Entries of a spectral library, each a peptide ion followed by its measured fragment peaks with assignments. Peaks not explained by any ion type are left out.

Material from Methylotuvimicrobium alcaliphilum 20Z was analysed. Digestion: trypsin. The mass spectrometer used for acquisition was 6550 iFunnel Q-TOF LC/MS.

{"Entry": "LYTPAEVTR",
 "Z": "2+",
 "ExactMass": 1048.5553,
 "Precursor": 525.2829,
 "mz_array": [70.065,84.044,86.096,136.076,169.096,237.123,249.160,265.118,277.154,300.152,336.689,378.203,387.210,459.735,504.280,516.278,528.284,575.312,672.365,773.412],
 "intensity_array": [149,140,285,181,66,54,747,67,750,49,528,1000,420,124,57,819,515,133,891,498],
 "annotation": ["P immonium","E-H2O immonium","L/I immonium","Y immonium","PA internal","YT-CO internal","a2","YT internal","b2","AEV internal","y6²⁺","b3","y7²⁺","y8-H2O²⁺","y4","p-H2O²⁺","b5-H2O","y5","y6","y7"]}
Confidence: 90%

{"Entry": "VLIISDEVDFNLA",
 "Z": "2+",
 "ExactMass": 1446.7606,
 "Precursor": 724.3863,
 "mz_array": [72.079,86.097,120.080,203.139,213.160,326.243,411.329,439.325,770.424,869.499,984.527,1245.633],
 "intensity_array": [63,1000,232,188,190,180,57,65,79,89,84,107],
 "annotation": ["V immonium","L/I immonium","F immonium","y2","b2","b3","a4","b4","b7","b8","b9","b11"]}
Confidence: 99%